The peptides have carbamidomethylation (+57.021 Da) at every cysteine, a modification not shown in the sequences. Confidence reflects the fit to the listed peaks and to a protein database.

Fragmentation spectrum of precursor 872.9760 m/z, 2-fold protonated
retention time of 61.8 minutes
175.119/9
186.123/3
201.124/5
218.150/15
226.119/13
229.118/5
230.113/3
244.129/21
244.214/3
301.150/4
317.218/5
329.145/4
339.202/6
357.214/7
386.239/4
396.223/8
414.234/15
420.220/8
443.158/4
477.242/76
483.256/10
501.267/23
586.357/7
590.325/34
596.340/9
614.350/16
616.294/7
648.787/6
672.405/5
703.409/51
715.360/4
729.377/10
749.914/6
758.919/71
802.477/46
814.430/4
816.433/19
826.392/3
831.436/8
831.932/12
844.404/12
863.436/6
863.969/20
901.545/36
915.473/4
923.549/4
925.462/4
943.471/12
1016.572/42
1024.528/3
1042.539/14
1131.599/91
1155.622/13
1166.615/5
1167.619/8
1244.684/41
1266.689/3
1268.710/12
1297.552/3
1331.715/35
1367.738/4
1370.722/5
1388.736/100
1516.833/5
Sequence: LDKGSIDDVVLIGGSTR (confidence 99%)
Modified residues: none | Chemical formula: C74H129N21O27 | Precursor mass error: +0.4 ppm | Backbone bonds with an ion: 14 of 16 | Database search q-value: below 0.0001 | Species: Entamoeba histolytica | Neutral mass: 1743.937 Da
Assigned peaks: y1 175.119, y4 420.220, y5 477.242, y6 590.325, y7 703.409, y8 802.477, y9 901.545, y10 1016.572, y11 1131.599, y12 1244.684, y13 1331.715, y14 1388.736, y15 1516.833, y15^2 758.919, y16^2 816.433, b2 229.118, b3 357.214, b4 414.234, b5 501.267, b6 614.350, b7 729.377, b8 844.404, b9 943.471, b10 1042.539, b11 1155.622, b12 1268.710, y14-H2O 1370.722, y15-H2O^2 749.914, b3-H2O 339.202, b4-H2O 396.223, b5-H2O 483.256, b6-H2O 596.340, b8-H2O 826.392, b9-H2O 925.462, b10-H2O 1024.528, a2 201.124, a4 386.239, a6 586.357, a9 915.473, parent-H2O^2 863.969, int(KG) 186.123, int(DK) 244.129, int(DKG) 301.150

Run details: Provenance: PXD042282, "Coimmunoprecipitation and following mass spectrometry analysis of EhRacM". The sample material stems from Entamoeba histolytica HM-1:IMSS. Conditions of this sample: strain: HM-1:IMSS; material: trophozoites; genotype: HA-EhRacM overexpression; treatment: DSP crosslinking; medium: BIS medium; extract: anti-HA co-immunoprecipitation eluate. Proteins were proteolysed with trypsin. The measurements were made on Orbitrap Fusion Lumos.